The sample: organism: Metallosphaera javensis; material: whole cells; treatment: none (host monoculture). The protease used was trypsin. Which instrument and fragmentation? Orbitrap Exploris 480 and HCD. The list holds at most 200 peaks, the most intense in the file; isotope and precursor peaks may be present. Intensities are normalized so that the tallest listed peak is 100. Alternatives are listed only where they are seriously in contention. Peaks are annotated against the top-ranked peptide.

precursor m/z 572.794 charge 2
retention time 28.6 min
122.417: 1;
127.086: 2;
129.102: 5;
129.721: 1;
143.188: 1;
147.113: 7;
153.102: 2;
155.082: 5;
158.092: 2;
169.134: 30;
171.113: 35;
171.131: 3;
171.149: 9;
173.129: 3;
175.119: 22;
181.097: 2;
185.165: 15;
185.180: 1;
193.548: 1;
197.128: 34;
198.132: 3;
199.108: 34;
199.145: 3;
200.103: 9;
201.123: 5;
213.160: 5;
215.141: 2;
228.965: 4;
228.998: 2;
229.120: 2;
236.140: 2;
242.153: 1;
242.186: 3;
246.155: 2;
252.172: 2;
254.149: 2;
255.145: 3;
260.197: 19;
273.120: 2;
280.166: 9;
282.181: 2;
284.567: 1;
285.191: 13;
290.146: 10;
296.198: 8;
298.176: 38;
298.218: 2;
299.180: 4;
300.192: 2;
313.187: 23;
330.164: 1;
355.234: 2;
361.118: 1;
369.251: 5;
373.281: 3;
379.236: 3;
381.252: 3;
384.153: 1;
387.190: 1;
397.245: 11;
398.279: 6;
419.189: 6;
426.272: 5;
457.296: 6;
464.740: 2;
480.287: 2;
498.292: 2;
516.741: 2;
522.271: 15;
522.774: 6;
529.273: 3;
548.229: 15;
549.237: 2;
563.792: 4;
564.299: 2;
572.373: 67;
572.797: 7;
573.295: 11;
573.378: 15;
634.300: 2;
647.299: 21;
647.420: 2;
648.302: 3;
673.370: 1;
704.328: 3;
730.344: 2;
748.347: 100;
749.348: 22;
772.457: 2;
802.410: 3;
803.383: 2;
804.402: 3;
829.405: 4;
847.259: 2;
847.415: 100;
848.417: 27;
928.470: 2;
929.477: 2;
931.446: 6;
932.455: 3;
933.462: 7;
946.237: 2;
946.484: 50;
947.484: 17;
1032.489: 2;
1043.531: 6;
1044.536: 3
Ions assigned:
y1 +R	175.119
y2 +D	290.146
y3 +E	419.189
y4 +E	548.229
y5 +V	647.299
y6 +T	748.347
y7 +V	847.415
y8 +V	946.484
y9 +P	1043.531
y9 2+	522.271
b2 +TP	199.108
b3 +V	298.176
b4 +V	397.245
b5 +T	498.292
y1-NH3	158.092
y2-NH3	273.120
y7-H2O	829.405
y8-H2O	928.470
y8-H2O 2+	464.740
b2-H2O	181.097
b3-H2O	280.166
b4-H2O	379.236
b5-H2O	480.287
a2	171.113
a4	369.251
precursor-H2O 2+	563.792
precursor 2+	572.797
int PV-CO	169.134
int VV-CO	171.149
int VT-CO	173.129
int PV	197.128
int VV	199.145
int VT	201.123
int VE	229.120
int VVT-H2O	282.181
int PVV	296.198
int VVT	300.192
int TVE	330.164
int PV isotope	198.132
b3 isotope	299.180
y9 2+ isotope	522.774
y4 isotope	549.237
precursor-H2O 2+ isotope	564.299
y5 isotope	648.302
y6 isotope	749.348
y7 isotope	848.417
y8-H2O isotope	929.477
y8 isotope	947.484
y9 isotope	1044.536
Sequence: TPVVTVEEDR [very high, 99%]
PTMs: none
Formula: C48H81N13O19
Monoisotopic mass: 1143.5772 Da
Explained intensity: 69%
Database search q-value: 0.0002
Residues the ladder does not order: none